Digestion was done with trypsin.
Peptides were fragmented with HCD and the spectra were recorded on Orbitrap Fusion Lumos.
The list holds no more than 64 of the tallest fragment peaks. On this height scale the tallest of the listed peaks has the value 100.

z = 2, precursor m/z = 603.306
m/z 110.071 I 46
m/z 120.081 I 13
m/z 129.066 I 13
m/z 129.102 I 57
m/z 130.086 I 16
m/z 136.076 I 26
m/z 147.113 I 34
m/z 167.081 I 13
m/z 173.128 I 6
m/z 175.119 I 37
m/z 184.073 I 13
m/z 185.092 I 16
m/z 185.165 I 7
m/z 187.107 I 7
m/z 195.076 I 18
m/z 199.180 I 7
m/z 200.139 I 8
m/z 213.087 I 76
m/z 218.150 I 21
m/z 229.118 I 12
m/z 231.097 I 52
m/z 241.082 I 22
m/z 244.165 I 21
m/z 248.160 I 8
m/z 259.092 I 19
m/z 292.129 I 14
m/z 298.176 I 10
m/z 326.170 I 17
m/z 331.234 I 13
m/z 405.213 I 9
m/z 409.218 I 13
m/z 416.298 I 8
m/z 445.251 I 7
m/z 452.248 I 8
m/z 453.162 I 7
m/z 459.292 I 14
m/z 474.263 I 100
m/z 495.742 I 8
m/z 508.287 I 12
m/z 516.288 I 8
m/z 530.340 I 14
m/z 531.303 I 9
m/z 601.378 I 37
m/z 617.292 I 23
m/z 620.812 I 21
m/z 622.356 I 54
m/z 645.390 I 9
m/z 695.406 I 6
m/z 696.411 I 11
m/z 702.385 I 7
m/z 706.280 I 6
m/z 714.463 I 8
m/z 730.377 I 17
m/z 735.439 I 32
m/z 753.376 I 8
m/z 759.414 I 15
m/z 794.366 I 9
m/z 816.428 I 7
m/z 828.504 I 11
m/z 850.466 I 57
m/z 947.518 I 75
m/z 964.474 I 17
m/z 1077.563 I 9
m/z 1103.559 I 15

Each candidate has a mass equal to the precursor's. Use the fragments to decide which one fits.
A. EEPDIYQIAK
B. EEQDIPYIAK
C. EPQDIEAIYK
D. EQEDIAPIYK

A - EEPDIYQIAK. b and y ions matched in the spectrum: 10 for A, 6 for B, 1 for C and 1 for D.

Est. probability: 99%
Labelled peaks: y1-H2O at 129.102; y1-NH3 at 130.086; imm Y at 136.076; y1 at 147.113; internal PD-CO at 185.092; y2-H2O at 200.139; internal PD at 213.087; y2 at 218.150; internal DI at 229.118; a2 at 231.097; b2-H2O at 241.082; b2 at 259.092; internal YQ at 292.129; internal PDI at 326.170; y3 at 331.234; internal IYQ at 405.213; b4-H2O at 453.162; y4 at 459.292; y8^2 at 474.263; internal PDIYQ at 617.292; y5 at 622.356; internal PDIYQI at 730.377; y6 at 735.439; y7 at 850.466; y8 at 947.518
Probably mixed in: RNFILDQTNVSAAAQR, charge 3, m/z 601.99; its peaks: y1 at 175.119; y4 at 445.251; y5 at 516.288; b4 at 531.303; y7 at 702.385; b6 at 759.414; y8 at 816.428